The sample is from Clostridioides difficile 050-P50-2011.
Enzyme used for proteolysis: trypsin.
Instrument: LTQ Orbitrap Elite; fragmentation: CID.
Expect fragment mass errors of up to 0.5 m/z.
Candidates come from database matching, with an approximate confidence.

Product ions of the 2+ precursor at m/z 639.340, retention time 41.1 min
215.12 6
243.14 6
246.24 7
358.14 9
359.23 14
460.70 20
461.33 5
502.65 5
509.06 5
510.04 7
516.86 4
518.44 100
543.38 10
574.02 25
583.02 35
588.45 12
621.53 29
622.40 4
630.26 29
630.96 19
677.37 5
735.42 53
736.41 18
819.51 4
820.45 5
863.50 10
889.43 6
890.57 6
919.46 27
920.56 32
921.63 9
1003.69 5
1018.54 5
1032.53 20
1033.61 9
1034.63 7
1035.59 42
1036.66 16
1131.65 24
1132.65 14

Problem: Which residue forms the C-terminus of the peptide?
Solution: Lysine, i.e. K.

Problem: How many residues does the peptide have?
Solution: 11 residues in total.

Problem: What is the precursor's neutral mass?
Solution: Neutral mass = 2 × (m/z − 1.00728) = 1276.665 Da.

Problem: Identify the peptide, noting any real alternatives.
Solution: IEDGKFNDIVK [99%]

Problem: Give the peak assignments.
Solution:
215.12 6 a2
243.14 6 b2
246.24 7 y2
358.14 9 b3
359.23 14 y3
460.70 20 y8(2+) or b8(2+)
461.33 5 unknown
502.65 5 unknown
509.06 5 unknown
510.04 7 unknown
516.86 4 b9(2+)
518.44 100 y9(2+)
543.38 10 b5
574.02 25 y10-H2O(2+)
583.02 35 y10(2+)
588.45 12 y5
621.53 29 unknown
622.40 4 unknown
630.26 29 parent-H2O(2+)
630.96 19 unknown
677.37 5 unknown
735.42 53 y6
736.41 18 y6 isotope
819.51 4 unknown
820.45 5 unknown
863.50 10 y7
889.43 6 unknown
890.57 6 unknown
919.46 27 b8
920.56 32 y8
921.63 9 y8 isotope
1003.69 5 unknown
1018.54 5 y9-NH3
1032.53 20 b9
1033.61 9 b9 isotope
1034.63 7 unknown
1035.59 42 y9
1036.66 16 y9 isotope
1131.65 24 b10
1132.65 14 b10 isotope

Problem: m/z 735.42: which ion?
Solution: The ion at m/z 735.42 is y6, corresponding to the last 6 residues (FNDIVK), charge 1+.

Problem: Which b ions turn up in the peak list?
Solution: b2, b3, b5, b8, b9 and b10.

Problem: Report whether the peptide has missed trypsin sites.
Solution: 1: after K5.

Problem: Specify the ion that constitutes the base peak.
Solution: The m/z 518.44 peak is y9(2+), meaning the last 9 residues (DGKFNDIVK), charge 2+.